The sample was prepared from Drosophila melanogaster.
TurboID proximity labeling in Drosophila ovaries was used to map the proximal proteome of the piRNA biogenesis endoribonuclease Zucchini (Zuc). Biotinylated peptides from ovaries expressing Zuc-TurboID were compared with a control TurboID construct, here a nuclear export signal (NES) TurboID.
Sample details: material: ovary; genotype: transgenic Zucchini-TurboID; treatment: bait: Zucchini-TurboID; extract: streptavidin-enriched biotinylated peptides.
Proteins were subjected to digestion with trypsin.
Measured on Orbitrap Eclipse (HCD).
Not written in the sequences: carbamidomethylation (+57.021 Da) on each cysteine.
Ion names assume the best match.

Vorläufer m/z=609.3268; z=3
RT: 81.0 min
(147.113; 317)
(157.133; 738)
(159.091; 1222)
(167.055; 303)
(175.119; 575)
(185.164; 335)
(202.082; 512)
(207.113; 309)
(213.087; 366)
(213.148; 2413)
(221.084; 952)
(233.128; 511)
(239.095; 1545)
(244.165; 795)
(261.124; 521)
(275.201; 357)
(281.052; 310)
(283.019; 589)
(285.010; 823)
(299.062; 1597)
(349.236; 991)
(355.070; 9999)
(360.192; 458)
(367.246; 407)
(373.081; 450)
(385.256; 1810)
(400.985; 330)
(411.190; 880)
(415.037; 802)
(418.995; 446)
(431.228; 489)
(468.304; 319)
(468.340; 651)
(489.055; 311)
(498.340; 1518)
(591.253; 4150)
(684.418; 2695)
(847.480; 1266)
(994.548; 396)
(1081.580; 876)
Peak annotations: 175.119 -> y(1)+ | 385.256 -> y(3)+ | 498.340 -> y(4)+ | 684.418 -> y(5)+ | 847.480 -> y(6)+ | 994.548 -> y(7)+ | 1081.580 -> y(8)+ | 202.082 -> b(2)+ | 367.246 -> y(3)-H2O+ | 360.192 -> internal-PYV | 431.228 -> internal-PYVA | 159.091 -> immonium W
Best match: SNPYVAISFYWLPLR, 99%
Calculated mass: 1824.9563 Da; Mass error: +1.2 ppm; Explained intensity: 28%; Cleavages seen: 8 of 14; Neutral mass: 1824.959 Da; Residues the ladder does not order: S1-N2, P3-I7, P13-L14